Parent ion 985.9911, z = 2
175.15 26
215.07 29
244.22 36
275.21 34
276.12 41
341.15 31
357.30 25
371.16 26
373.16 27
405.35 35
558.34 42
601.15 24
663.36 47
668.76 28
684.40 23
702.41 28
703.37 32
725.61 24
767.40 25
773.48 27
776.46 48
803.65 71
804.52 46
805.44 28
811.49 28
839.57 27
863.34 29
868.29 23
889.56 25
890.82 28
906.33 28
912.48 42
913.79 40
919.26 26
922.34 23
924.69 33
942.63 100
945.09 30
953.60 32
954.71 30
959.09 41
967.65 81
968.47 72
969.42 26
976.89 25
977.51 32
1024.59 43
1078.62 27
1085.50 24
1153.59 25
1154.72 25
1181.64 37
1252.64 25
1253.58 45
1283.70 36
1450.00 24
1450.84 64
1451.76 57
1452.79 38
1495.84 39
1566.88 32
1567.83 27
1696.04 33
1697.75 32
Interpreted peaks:
| m/z | ion |
|---|---|
| 776.46 | y7+ |
| 663.36 | y6+ |
| 912.48 | y16++ |
| 276.12 | b2+ |
| 1495.84 | y13+ |
| 1181.64 | y10+ |
| 405.35 | b3+ |
| 275.21 | y2+ |
| 1696.04 | y15+ |
| 1566.88 | y14+ |
| 953.60 | b8+ |
| 702.41 | b6-NH3+ |
| 839.57 | y15-H2O++ |
| 773.48 | b7-NH3+ |
| 1567.83 | y14+ isotope |
| 373.16 | y3-NH3+ |
| 976.89 | precursor-H2O++ |
| 1252.64 | y11+ |
| 889.56 | y8+ |
Ranked matches: {"FKEANEAYEILSDADKK": "99%"}
Elemental formula: C87H135N21O31
Calculated monoisotopic mass: 1969.9633 Da
Mass error: +2.2 ppm
Explained intensity: 28%
Bond coverage: 11 of 16
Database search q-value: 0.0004
Observed mass: 1969.968 Da
Order not fixed by the main ion series: N5-E6, S12-D15

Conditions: Conditions of this sample: organism: enrichment culture (Acetobacterium wieringae and Comamonas sp.); material: cells; medium: H2/bicarbonate minimal medium; treatment: no isoprene; time: 10 days. Proteins were digested with trypsin. Mass spectrometer Orbitrap Fusion Lumos, fragmentation HCD. Fragment masses are of low resolution, good to about 0.5 m/z.